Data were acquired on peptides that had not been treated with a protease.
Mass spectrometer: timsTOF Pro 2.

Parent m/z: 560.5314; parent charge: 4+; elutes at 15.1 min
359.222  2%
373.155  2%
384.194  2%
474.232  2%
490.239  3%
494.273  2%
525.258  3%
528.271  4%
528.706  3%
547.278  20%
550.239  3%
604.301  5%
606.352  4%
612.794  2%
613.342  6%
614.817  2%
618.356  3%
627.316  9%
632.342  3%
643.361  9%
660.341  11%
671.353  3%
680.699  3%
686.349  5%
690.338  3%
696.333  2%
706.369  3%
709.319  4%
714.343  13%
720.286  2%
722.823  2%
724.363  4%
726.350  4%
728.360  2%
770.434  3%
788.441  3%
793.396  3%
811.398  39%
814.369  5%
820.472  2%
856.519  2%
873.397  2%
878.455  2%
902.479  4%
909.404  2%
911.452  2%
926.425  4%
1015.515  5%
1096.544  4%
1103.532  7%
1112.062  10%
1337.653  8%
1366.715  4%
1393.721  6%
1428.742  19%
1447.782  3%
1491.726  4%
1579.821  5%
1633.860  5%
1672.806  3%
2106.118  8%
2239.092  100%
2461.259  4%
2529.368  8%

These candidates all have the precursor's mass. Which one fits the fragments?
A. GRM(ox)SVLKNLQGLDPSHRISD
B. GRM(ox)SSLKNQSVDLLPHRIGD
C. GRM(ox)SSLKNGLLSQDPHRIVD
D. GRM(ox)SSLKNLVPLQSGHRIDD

Answer: A (GRM(ox)SVLKNLQGLDPSHRISD). How many b and y ions match? 14 for A, 2 for B, 3 for C and 1 for D.

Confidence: strong, 90%
Marked peaks: b4-CH4SO at 384.19, internal RM(ox)SV at 490.24, internal SHRI at 494.27, y11-NH3^2+ at 604.30, y11^2+ at 612.79, y5 at 627.32, a6 at 632.34, b6 at 660.34, y6-H2O at 696.33, b13-NH3^2+ at 706.37, y6 at 714.34, y13^2+ at 726.35, b7-H2O at 770.43, b7 at 788.44, y7-H2O at 793.40, y7 at 811.40, b8 at 902.48, y8-NH3 at 909.40, y8 at 926.43, y10 at 1096.54, y12 at 1337.65, b13 at 1428.74, y14 at 1579.82, b19 at 2106.12